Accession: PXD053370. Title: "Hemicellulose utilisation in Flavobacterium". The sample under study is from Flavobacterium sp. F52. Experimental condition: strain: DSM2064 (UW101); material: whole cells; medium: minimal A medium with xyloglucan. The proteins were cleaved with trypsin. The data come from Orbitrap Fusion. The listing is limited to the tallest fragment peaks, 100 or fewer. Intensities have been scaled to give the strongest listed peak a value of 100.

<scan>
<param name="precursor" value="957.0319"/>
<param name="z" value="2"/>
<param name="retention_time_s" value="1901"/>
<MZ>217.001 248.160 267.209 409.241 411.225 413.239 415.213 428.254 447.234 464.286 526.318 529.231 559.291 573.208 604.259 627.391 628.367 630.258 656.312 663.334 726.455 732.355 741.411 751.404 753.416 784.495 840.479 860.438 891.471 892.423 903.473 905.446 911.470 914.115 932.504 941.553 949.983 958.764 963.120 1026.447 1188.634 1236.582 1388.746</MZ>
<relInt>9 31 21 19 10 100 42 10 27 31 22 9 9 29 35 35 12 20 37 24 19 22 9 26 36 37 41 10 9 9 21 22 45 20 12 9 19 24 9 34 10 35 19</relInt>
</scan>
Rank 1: VDVVIVTGGLGPTKDDVTK 0.90
Mods: none; Elemental formula: C84H145N21O29; Monoisotopic mass: 1912.0517 Da; Precursor neutral mass: 1912.049 Da; Order taken from the database: V1-V4, V6-G9, L10-G11, P12-V17, T18-K19
Matched peaks:
mz,ion
248.160,y(2)
413.239,b(4)
526.318,b(5)
840.479,b(9)
903.473,y(8)